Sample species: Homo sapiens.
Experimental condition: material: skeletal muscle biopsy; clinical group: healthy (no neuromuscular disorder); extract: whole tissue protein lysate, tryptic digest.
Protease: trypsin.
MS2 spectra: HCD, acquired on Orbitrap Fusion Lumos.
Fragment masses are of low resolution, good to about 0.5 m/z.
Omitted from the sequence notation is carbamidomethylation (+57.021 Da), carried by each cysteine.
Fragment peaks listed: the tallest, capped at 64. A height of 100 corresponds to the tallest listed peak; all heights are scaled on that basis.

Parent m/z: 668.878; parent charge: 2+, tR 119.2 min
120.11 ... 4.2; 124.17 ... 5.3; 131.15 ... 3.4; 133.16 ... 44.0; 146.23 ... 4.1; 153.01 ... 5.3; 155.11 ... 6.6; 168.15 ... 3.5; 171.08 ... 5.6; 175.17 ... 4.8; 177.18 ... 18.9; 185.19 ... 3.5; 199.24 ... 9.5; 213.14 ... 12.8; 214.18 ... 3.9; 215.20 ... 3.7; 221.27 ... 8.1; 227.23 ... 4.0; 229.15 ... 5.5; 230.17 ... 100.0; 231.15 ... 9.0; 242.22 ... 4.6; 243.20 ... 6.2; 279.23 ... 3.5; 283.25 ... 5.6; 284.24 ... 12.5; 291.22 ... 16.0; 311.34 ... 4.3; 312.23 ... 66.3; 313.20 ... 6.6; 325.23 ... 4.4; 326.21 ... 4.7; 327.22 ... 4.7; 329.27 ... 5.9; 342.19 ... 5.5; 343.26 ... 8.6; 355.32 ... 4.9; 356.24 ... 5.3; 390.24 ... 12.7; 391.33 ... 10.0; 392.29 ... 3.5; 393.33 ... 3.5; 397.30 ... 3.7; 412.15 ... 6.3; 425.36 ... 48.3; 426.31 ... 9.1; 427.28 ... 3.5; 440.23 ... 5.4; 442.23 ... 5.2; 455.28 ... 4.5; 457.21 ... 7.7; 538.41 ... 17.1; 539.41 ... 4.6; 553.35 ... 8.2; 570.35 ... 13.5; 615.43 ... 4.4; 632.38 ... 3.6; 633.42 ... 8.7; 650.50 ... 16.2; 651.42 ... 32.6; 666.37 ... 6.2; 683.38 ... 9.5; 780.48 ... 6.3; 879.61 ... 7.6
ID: (fo)-VALILQNVDLPN (85%) / none of these (15%)
Modifications: formylation on the N-terminus
Calculated monoisotopic mass: 1335.7398 Da
Explained intensity: 52%
Bonds covered: 9 of 11
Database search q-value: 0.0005
Organism: Homo sapiens
Measured neutral mass: 1335.741 Da
Peak identities:
- 133.16: y1+
- 230.17: y2+
- 343.26: y3+
- 199.24: b2+
- 312.23: b3+
- 425.36: b4+
- 538.41: b5+
- 780.48: b7+
- 879.61: b8+
- 213.14: y2-NH3+
- 325.23: y3-H2O+
- 326.21: y3-NH3+
- 171.08: a2+
- 284.24: a3+
- 397.30: a4+
- 426.31: b4+ isotope